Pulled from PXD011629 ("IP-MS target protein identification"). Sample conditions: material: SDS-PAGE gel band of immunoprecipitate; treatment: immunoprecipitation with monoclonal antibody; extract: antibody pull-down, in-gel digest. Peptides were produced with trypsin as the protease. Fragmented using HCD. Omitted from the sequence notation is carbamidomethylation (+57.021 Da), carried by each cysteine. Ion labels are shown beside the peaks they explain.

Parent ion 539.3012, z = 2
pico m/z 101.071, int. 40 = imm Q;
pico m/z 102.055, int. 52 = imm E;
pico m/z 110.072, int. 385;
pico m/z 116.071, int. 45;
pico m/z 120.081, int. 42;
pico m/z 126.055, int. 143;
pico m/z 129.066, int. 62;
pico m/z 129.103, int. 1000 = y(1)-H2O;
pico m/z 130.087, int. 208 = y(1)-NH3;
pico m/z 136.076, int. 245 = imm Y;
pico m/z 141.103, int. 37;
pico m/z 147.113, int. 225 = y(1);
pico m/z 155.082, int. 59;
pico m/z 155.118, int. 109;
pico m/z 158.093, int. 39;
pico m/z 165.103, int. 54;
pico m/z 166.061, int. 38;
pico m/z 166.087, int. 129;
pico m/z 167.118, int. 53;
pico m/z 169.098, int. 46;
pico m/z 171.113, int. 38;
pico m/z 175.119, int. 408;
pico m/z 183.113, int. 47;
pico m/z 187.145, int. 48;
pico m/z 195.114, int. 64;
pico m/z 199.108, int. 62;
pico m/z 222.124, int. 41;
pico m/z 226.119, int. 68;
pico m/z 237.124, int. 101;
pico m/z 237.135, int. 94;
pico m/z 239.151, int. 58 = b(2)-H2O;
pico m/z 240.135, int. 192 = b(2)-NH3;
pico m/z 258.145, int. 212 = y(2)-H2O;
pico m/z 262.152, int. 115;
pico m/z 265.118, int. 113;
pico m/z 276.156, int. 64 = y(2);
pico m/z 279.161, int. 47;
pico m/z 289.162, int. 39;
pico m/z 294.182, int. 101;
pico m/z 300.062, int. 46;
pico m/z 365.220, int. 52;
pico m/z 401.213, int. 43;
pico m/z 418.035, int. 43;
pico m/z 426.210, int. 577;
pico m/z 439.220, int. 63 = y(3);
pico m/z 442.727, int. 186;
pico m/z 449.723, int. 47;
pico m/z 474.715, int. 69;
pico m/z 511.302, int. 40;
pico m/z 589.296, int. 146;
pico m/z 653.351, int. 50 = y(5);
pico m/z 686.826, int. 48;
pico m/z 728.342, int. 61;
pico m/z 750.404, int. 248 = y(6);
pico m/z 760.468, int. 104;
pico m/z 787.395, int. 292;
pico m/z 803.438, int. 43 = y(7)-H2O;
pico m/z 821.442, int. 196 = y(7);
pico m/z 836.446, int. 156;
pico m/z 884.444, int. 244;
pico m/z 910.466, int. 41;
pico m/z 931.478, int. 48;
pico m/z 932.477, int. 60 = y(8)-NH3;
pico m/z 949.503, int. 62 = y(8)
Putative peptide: KQAPLTYEK
How sure: confident, 99%
Runners-up: nothing close
Modified residues: none
Molecular formula: C49H80N12O15
Precursor error: +1.1 ppm
Bond coverage: 7 of 8
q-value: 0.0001